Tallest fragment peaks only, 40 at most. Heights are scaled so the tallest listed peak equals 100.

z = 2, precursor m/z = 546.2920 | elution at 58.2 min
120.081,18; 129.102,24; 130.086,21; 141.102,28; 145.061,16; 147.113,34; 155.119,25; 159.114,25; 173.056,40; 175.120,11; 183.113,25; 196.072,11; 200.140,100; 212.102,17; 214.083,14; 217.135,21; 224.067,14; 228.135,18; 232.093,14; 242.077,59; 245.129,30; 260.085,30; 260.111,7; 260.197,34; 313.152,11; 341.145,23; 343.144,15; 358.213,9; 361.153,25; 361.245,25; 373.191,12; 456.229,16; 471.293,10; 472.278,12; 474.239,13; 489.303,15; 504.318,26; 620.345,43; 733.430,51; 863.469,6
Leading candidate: DGSVLMQTIK
Certainty: 99%
Not ruled out: n/a
PTMs: none; Formula: C46H82N12O16S; Explained intensity: 55%; Bonds covered: 8 of 9; Source protein: Elongation factor P (efp, Q73P31); Species: Treponema denticola; Stretches of unproven order: D1-G2
Interpreted peaks:
120.081,18 (unassigned); 129.102,24 (y1-18); 130.086,21 (y1-17); 141.102,28 (unassigned); 145.061,16 (a2); 147.113,34 (y1); 155.119,25 (unassigned); 159.114,25 (unassigned); 173.056,40 (b2); 175.120,11 (unassigned); 183.113,25 (unassigned); 196.072,11 (unassigned); 200.140,100 (unassigned); 212.102,17 (unassigned); 214.083,14 (unassigned); 217.135,21 (unassigned); 224.067,14 (unassigned); 228.135,18 (unassigned); 232.093,14 (a3); 242.077,59 (b3-18); 245.129,30 (unassigned); 260.085,30 (b3); 260.111,7 (unassigned); 260.197,34 (y2); 313.152,11 (unassigned); 341.145,23 (b4-18); 343.144,15 (int(MQT-18)); 358.213,9 (y6-18^2); 361.153,25 (int(MQT)); 361.245,25 (y3); 373.191,12 (int(LMQ)); 456.229,16 (unassigned); 471.293,10 (y4-18); 472.278,12 (y4-17); 474.239,13 (int(LMQT)); 489.303,15 (y4); 504.318,26 (unassigned); 620.345,43 (y5); 733.430,51 (y6); 863.469,6 (unassigned)

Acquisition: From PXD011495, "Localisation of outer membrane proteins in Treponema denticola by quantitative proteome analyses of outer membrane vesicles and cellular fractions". The sample is from Treponema denticola ATCC 35405. Sample conditions: strain: ATCC 35405. The protease used was trypsin. Spectra from Q Exactive, fragmentation method HCD.